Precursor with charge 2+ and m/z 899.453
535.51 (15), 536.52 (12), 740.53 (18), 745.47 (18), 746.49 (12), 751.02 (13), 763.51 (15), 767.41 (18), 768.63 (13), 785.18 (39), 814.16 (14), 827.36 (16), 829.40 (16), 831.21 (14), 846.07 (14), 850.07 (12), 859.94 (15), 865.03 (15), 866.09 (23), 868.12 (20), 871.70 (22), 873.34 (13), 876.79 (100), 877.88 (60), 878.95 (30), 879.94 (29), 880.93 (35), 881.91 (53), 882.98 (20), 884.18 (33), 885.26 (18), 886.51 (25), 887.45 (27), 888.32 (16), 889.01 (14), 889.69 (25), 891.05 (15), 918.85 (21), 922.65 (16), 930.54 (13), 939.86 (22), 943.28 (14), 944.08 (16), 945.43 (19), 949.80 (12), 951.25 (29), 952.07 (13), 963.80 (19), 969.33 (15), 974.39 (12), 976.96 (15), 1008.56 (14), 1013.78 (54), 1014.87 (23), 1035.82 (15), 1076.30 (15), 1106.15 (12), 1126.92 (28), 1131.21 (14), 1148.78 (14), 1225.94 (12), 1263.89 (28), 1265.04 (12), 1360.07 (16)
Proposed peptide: NDLDDVLHLIDSSVSR
Probability correct: 0.99
Theoretical neutral mass: 1796.8905 Da | Explained intensity: 32% | Cleavages seen: 8 of 15 | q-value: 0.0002 | Observed mass: 1796.891 Da
Annotated peaks: {"y5": 535.51, "y7 +ID": 763.51, "y8 +L": 876.79, "y9 +H": 1013.78, "y10 +L": 1126.92, "y11 +V": 1225.94, "y14^2 +LDD": 785.18, "b8": 922.65, "b9 +L": 1035.82, "b10 +I": 1148.78, "b11 +D": 1263.89, "y8+i": 877.88, "y9+i": 1014.87, "b11+i": 1265.04}

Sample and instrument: This one is from Selaginella moellendorffii. Experimental condition: run type: fraction series; material: green tissue; extract: native protein extract, size exclusion chromatography; fraction: SEC fraction 04. Cleaved with trypsin. Spectra were acquired on Orbitrap Fusion Lumos. Expect fragment mass errors of up to 0.5 m/z.